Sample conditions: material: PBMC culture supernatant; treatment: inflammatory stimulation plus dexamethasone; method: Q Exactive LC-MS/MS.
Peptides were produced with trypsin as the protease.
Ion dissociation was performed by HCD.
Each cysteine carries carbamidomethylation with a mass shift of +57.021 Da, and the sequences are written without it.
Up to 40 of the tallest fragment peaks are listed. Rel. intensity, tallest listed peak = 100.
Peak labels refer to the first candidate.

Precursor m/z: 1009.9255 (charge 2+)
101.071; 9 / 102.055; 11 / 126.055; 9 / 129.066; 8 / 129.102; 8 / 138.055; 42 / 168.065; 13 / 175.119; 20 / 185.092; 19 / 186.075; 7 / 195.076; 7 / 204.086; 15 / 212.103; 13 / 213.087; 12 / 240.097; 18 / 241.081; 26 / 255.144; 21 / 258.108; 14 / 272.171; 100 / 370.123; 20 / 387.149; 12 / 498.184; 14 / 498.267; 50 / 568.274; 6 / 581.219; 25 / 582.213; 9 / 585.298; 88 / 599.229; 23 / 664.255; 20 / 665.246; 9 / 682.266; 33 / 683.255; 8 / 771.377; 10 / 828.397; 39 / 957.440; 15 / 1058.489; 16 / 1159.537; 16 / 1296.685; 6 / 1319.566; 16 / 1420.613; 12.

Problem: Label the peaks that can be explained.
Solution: y_1 +R at 175.119; y_2 +P at 272.171; y_4 +PE at 498.267; y_5 +S at 585.298; y_6 +W at 771.377; y_7 +G at 828.397; y_8 +E at 957.440; y_9 +T at 1058.489; y_10 +T at 1159.537; y_11 +C at 1319.566; y_12 +T at 1420.613; b_2 +(pyro)-QE at 241.081; b_3 +E at 370.123; b_4 +Q at 498.184; b_5 +T at 599.229; y_2-17 at 255.144; y_5-17 at 568.274; b_5-18 at 581.219; b_6-18 at 682.266; b_6-17 at 683.255; a_2 at 213.087; SP internal at 185.092; EQ-18 internal at 240.097; EQ internal at 258.108; EEQ internal at 387.149; immonium Q at 101.071; immonium E at 102.055

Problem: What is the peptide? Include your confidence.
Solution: (pyro)-QEEQTTCTTEGWSPEPR (confident)